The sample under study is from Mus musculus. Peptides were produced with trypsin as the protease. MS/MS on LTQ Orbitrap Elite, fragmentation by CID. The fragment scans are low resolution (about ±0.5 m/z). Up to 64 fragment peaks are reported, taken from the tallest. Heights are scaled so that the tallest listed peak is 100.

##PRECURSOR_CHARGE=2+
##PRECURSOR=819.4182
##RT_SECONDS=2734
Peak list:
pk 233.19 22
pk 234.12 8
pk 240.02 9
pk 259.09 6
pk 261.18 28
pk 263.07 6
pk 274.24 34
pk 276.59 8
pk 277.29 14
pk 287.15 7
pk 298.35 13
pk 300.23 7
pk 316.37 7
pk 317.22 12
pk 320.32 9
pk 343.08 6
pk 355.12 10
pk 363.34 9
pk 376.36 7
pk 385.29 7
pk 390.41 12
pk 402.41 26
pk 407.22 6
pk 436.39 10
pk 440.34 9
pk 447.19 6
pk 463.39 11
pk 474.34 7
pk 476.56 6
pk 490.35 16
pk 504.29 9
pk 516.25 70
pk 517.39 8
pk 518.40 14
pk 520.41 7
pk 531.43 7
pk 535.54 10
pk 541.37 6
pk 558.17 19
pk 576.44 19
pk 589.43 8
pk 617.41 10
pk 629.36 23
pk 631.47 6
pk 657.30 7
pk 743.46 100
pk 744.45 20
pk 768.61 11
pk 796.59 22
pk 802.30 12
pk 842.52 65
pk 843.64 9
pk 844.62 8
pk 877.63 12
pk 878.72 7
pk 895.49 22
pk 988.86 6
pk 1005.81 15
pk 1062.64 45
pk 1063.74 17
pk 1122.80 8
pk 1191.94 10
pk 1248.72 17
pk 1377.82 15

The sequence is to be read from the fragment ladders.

For precursor m/z 819.4182 and charge 2+: neutral mass 1636.822 Da.

y ions: C-terminus first, starting mass water plus a proton (19.018):
y2 274.24: +255.22 = perhaps R + V (order unknown)
y3 402.41: +128.17 = K/Q
y4 516.25: +113.84 = N
y5 629.36: +113.11 = L/I
y6 743.46: +114.10 = N
y7 842.52: +99.06 = V
y8 1005.81: +163.29 = Y
y9 1062.64: +56.83 = G
y 1248.72: +186.08 = perhaps W, or A + D, or E + G, or S + V (order unknown)
y 1377.82: +129.10 = E
From the last y ion to the intact peptide (MH+): 260.01 = perhaps E + M, or F + L/I, or L/I + M(+15.99), or P + Y (order unknown)

Start at 1.007 (a proton) and follow the b series from the N-terminus:
b2 261.18: +260.17 = perhaps E + M, or F + L/I, or L/I + M(+15.99), or P + Y (order unknown)
b3 390.41: +129.23 = E
b4 447.19: +56.78 = G
b5 576.44: +129.25 = E
b7 796.59: +220.15 = perhaps G + Y (order unknown)
b8 895.49: +98.90 = V
b10 1122.80: +227.31 = perhaps A + R, or K/Q + V, or L/I + N (order unknown)

From these steps alone: <260.17>EGEGYVNLN(K/Q)<255.22>. I and L are not distinguished.

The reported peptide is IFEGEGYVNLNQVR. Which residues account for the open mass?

- IF: calculated 260.152, observed 260.17
- VR: calculated 255.170, observed 255.22
The whole peptide comes to 1636.821 Da, against 1636.822 measured.

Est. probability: 0.99
Fragment annotation: y6 = 743.46, y4 = 516.25, y7 = 842.52, y9 = 1062.64, y2 = 274.24, b2 = 261.18, y3 = 402.41, y5 = 629.36, b7 = 796.59, a2 = 233.19, b8 = 895.49, y6 iso1 = 744.45, b5 = 576.44, b5-H2O = 558.17, y11 = 1248.72, y9 iso1 = 1063.74, y8 = 1005.81, y12 = 1377.82, b3 = 390.41, y7 iso1 = 843.64, y4 iso1 = 517.39, b10 = 1122.80, y3-NH3 = 385.29, b4 = 447.19